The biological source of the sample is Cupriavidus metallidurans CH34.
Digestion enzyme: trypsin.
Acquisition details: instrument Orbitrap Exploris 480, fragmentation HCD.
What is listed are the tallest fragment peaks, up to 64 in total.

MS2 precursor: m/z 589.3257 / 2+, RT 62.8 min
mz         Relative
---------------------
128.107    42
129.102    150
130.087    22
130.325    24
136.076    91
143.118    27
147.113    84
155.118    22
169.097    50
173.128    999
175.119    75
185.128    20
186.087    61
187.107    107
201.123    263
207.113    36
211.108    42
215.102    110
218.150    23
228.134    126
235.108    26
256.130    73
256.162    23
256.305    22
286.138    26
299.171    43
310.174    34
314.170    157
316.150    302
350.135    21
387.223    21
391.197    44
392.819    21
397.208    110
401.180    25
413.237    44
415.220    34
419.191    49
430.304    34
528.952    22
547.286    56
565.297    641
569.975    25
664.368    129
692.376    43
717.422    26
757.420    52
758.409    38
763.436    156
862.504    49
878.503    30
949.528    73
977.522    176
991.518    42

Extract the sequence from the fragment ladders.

In neutral form, the 2+ precursor at m/z 589.3257 has a mass of 1176.637 Da.

The y series goes from the C-terminus, and its starting value is water plus a proton (19.018):
y1 147.113: +128.095 = K
y2 310.174: +163.061 = Y
y3 397.208: +87.034 = S
y5 565.297: +168.089 = a gap consistent with A + P
y6 664.368: +99.071 = V
y7 763.436: +99.068 = V
y8 862.504: +99.068 = V
y9 977.522: +115.018 = D
Remainder from the last y ion to MH+: 200.12 = a gap consistent with L/I + S, or T + V

b ions: N-terminus first, starting mass one proton (1.007):
b2 201.123: +200.116 = a gap consistent with L/I + S, or T + V
b3 316.150: +115.027 = D
b4 415.220: +99.070 = V

Combined: [200.116 Da]DVVV[168.089 Da]SYK. These steps give only the mass of each gap.

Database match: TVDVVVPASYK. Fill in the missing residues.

- TV: calculated 200.116, observed 200.116
- PA: calculated 168.090, observed 168.089
Calculated mass 1176.639 Da; observed 1176.637 Da.

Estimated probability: 99%
Annotated peaks:
129.102	y1-H2O
130.087	y1-NH3
136.076	imm Y
147.113	y1
169.097	PA internal
173.128	a2
187.107	VD-CO internal
201.123	b2
215.102	VD internal
256.130	PAS internal
310.174	y2
314.170	VDV internal
316.150	b3
387.223	a4
397.208	y3
413.237	VDVV internal
415.220	b4
419.191	PASY internal
547.286	y5-H2O
565.297	y5
664.368	y6
763.436	y7
862.504	y8
977.522	y9